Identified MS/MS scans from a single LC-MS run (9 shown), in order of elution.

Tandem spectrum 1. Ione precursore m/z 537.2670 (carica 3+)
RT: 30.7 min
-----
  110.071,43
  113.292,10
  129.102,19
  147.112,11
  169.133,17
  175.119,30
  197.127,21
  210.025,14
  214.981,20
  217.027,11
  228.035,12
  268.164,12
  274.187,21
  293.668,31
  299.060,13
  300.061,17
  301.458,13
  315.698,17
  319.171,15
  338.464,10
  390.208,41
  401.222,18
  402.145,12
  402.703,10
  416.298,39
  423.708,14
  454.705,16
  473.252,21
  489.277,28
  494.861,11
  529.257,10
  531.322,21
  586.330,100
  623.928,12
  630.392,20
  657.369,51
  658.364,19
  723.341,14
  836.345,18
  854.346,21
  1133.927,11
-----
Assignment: NNIHC(cam)NTVAPVAGSR
Confidence in the match: high, 99%
Fragment ions: imm H at 110.071, int. PV-CO at 169.133, y(1)+ at 175.119, int. PV at 197.127, int. VAP at 268.164, y(6)++ at 293.668, y(3)+ at 319.171, y(4)+ at 390.208, y(5)+ at 489.277, y(6)+ at 586.330, y(7)+ at 657.369, b(7)-H2O+ at 836.345

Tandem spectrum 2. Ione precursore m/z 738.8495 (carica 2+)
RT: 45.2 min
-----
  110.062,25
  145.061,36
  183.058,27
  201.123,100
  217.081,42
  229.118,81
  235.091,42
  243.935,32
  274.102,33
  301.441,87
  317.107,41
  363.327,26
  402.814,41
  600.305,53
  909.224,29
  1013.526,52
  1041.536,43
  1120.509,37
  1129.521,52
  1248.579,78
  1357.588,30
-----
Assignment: VEGASRPGSSLGSGDT
Confidence in the match: fairly high, 90%
Fragment ions: int. GS at 145.061, a(2)+ at 201.123, y(2)-H2O+ at 217.081, b(2)+ at 229.118, y(2)+ at 235.091, y(3)-H2O+ at 274.102, int. GSGD at 317.107, b(6)+ at 600.305, b(11)+ at 1041.536, y(12)+ at 1120.509, y(14)+ at 1248.579

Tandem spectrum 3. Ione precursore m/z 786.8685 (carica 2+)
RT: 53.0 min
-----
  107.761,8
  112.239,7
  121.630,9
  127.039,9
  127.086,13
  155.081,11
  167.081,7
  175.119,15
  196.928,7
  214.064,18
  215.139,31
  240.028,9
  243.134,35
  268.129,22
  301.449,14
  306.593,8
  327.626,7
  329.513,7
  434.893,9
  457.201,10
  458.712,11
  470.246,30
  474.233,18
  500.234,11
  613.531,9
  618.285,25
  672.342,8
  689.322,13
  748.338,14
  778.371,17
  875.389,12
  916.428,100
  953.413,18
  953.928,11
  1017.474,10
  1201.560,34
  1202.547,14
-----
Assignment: LEEPSTPAYDAHSR
Confidence in the match: high, 99%
Fragment ions: y(1)+ at 175.119, a(2)+ at 215.139, b(2)+ at 243.134, y(4)+ at 470.246, y(9)-H2O++ at 500.234, y(6)+ at 748.338, y(8)+ at 916.428, y(9)+ at 1017.474, y(11)+ at 1201.560

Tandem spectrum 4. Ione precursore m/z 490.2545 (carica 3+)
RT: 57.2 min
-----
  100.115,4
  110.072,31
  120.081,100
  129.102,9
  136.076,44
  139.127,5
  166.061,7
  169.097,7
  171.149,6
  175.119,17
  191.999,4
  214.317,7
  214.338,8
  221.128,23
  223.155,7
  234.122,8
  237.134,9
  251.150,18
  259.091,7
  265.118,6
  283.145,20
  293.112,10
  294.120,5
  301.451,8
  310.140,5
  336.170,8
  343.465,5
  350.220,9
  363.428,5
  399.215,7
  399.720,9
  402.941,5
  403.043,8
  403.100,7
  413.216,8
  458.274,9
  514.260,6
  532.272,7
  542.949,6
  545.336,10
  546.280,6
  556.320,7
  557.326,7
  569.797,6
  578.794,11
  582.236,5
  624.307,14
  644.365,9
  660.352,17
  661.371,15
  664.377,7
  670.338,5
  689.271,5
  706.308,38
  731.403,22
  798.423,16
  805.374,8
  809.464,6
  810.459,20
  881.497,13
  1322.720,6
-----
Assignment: LHVVNTVC(cam)SHFR
Confidence in the match: high, 99%
Fragment ions: imm H at 110.072, imm F at 120.081, y(1)+ at 175.119, a(2)+ at 223.155, b(2)+ at 251.150, b(3)+ at 350.220, y(4)+ at 546.280, b(6)+ at 664.377, y(5)+ at 706.308, y(6)+ at 805.374

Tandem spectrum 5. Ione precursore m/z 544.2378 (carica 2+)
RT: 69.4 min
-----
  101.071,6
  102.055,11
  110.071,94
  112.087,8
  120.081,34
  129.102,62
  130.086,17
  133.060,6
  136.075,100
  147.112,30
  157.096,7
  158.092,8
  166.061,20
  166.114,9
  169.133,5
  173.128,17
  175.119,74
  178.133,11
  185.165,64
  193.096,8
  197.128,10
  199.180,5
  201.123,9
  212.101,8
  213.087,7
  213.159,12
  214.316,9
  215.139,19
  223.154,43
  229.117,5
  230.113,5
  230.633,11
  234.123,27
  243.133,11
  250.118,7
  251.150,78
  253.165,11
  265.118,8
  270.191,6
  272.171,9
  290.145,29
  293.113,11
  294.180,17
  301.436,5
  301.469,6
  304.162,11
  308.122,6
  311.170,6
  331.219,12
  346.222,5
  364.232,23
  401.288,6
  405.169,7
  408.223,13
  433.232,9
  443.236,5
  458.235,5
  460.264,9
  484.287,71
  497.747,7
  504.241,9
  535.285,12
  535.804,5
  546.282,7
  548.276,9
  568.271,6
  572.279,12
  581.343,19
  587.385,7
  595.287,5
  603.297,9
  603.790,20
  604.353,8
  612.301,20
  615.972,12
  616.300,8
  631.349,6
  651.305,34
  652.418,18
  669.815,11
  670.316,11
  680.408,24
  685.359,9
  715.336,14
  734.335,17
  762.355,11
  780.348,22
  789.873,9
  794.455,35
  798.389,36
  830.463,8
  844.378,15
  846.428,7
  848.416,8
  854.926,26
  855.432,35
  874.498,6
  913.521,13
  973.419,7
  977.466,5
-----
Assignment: SGYEFVDDR
Confidence in the match: high, 99%
Fragment ions: imm E at 102.055, imm R-NH3 at 112.087, imm F at 120.081, imm Y at 136.075, y(1)-NH3+ at 158.092, y(1)+ at 175.119, y(2)+ at 290.145, b(3)+ at 308.122, y(3)+ at 405.169, y(4)+ at 504.241, y(5)+ at 651.305, y(6)+ at 780.348

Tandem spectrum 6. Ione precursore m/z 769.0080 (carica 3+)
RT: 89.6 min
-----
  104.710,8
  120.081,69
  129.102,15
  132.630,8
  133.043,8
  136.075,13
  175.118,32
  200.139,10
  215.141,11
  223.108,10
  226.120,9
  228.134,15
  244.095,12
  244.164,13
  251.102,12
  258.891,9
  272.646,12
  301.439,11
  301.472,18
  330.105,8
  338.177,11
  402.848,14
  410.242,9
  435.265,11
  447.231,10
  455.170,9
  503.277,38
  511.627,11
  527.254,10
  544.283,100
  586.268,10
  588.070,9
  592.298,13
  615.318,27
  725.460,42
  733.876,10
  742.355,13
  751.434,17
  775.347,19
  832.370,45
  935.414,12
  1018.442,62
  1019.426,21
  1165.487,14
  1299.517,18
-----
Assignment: INSC(cam)KFDQFFGEGC(cam)APGSQR
Confidence in the match: fairly high, 90%
Fragment ions: imm F at 120.081, imm C(cam) at 133.043, y(1)+ at 175.118, a(2)+ at 200.139, int. APG at 226.120, b(2)+ at 228.134, int. DQ at 244.095, y(5)++ at 272.646, y(4)+ at 447.231, y(5)-NH3+ at 527.254, y(5)+ at 544.283, b(5)-NH3+ at 586.268, y(6)+ at 615.318, y(7)+ at 775.347, y(8)+ at 832.370, y(10)+ at 1018.442, y(11)+ at 1165.487

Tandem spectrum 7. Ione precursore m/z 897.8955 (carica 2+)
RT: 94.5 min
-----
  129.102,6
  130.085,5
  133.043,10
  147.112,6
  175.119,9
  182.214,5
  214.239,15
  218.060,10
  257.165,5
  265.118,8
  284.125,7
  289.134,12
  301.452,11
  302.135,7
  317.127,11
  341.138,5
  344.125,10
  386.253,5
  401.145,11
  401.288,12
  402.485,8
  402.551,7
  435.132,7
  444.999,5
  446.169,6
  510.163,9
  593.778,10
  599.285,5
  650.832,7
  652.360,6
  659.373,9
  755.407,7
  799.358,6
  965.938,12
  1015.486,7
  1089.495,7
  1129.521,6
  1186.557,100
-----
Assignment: EYC(cam)GVPGEEDEELLR
Confidence in the match: fairly high, 90%
Fragment ions: imm C(cam) at 133.043, y(1)+ at 175.119, int. C(cam)G at 218.060, a(2)+ at 265.118, int. PGE at 284.125, int. C(cam)GV at 317.127, y(3)+ at 401.288, b(3)-H2O+ at 435.132, b(4)+ at 510.163, y(10)++ at 593.778, y(5)+ at 659.373, y(9)+ at 1089.495, y(10)+ at 1186.557

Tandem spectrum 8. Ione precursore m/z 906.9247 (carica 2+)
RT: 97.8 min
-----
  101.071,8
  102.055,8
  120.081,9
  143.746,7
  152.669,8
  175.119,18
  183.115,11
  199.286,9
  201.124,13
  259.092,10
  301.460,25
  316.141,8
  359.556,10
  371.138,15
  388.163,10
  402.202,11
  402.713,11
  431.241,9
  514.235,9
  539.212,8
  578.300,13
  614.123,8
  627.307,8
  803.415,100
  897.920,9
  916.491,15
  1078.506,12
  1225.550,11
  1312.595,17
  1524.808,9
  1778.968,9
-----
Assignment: QMQLSFTSSEQELER
Confidence in the match: fairly high, 90%
Fragment ions: a(1)+ at 101.071, imm E at 102.055, imm F at 120.081, y(1)+ at 175.119, b(3)-NH3+ at 371.138, b(3)+ at 388.163, precursor-H2O++ at 897.920, y(9)+ at 1078.506, y(10)+ at 1225.550, y(11)+ at 1312.595

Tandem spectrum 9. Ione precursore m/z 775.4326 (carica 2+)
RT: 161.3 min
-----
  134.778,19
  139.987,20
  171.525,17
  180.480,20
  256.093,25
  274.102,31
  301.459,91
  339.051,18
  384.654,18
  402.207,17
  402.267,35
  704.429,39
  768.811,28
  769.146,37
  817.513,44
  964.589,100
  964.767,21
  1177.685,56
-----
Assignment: GTDVNVFITILTTR
Confidence in the match: fairly high, 90%
Fragment ions: b(3)-H2O+ at 256.093, b(3)+ at 274.102, y(6)+ at 704.429, y(7)+ at 817.513, y(8)+ at 964.589, y(10)+ at 1177.685

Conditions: Source species: Sus scrofa domesticus. The protein sample was treated with trypsin for digestion. Peptides were fragmented with HCD and the spectra were recorded on Q Exactive HF.